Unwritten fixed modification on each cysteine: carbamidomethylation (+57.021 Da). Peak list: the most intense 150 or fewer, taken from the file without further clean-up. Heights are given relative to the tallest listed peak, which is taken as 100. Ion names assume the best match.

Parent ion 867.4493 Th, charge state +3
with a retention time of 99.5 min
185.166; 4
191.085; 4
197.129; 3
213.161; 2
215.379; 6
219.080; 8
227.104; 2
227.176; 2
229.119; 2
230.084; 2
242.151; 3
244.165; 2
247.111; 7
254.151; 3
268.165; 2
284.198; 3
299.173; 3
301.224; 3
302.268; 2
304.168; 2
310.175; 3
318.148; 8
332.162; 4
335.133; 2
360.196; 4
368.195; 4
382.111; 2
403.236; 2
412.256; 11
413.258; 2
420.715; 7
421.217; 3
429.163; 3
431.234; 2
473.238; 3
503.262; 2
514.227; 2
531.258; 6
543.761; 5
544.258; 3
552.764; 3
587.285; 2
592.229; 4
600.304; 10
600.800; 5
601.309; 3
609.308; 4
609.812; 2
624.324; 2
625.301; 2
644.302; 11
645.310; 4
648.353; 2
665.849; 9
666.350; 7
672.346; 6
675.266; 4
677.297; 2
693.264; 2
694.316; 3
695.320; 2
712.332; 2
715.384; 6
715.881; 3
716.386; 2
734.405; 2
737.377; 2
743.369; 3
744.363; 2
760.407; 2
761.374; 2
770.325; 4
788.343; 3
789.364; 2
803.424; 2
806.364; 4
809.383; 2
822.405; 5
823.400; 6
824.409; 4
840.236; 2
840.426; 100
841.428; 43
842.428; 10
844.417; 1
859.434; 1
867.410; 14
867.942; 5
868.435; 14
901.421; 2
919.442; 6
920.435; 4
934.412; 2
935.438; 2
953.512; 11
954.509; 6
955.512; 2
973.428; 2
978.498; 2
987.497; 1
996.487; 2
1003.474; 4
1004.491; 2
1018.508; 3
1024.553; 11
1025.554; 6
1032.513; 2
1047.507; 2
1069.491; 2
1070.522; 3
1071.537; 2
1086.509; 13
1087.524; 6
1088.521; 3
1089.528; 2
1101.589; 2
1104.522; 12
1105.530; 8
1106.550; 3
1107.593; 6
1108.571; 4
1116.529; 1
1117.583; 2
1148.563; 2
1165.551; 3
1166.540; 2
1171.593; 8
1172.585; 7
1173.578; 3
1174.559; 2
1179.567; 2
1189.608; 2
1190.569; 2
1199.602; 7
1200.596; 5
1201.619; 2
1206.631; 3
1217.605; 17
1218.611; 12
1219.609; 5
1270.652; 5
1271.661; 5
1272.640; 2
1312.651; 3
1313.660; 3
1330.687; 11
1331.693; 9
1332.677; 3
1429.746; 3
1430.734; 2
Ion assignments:
  185.166 internal-LV-CO
  191.085 internal-M[Oxidation]A-CO
  197.129 internal-PV
  213.161 internal-LV
  219.080 internal-M[Oxidation]A
  227.176 internal-LL
  242.151 internal-LQ
  247.111 internal-VM[Oxidation]
  254.151 internal-PVG
  284.198 b3
  299.173 internal-GLQ
  310.175 y2
  318.148 internal-VM[Oxidation]A
  332.162 internal-M[Oxidation]AI
  335.133 internal-GNY
  360.196 internal-LVM[Oxidation]
  368.195 internal-PVGN
  412.256 b4
  413.258 b4 13C
  420.715 y7++
  421.217 y7++ 13C
  429.163 internal-PSDE
  431.234 internal-LVM[Oxidation]A
  473.238 y3
  531.258 internal-PVGNY
  587.285 y4
  592.229 internal-PSDEY
  644.302 y5
  645.310 y5 13C
  694.316 internal-PVGNYY
  695.320 internal-PVGNYY 13C
  743.369 y6
  822.405 b8-H2O
  823.400 y7-NH3
  824.409 y7-NH3 13C
  840.426 b8
  841.428 b8 13C
  842.428 b8 13C2
  953.512 y8
  954.509 y8 13C
  955.512 y8 13C2
  1003.474 b9
  1024.553 y9
  1025.554 y9 13C
  1086.509 b10-H2O
  1104.522 b10
  1105.530 b10 13C
  1171.593 y10
  1189.608 a11
  1199.602 b11-H2O
  1200.596 b11-H2O 13C
  1206.631 y21-H2O++
  1217.605 b11
  1218.611 b11 13C
  1219.609 b11 13C2
  1270.652 y11
  1271.661 y11 13C
  1313.660 b12-NH3
  1330.687 b12
  1331.693 b12 13C
  1429.746 b13
Sequence: IGLQPSDEYTLLVM[Oxidation]AIPVGNYYK [almost certain]
Precursor mass error: +0.7 ppm
Matched intensity: 63%
Bond coverage: 16 of 22
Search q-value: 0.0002
Source protein: Branched chain amino acid aminotransferase (BCAT1, D8LT73)

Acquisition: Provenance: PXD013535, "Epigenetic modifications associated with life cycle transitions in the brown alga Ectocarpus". Organism(s): Ectocarpus siliculosus. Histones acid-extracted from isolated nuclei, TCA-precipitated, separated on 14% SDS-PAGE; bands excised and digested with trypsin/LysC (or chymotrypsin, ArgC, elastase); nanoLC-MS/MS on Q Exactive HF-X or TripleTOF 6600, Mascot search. Sample details: strain: Ec32; material: histones from isolated nuclei; extract: acid-extracted histones, SDS-PAGE gel band, protease digest. Enzyme used for proteolysis: trypsin. Which instrument and fragmentation? Q Exactive HF-X and HCD.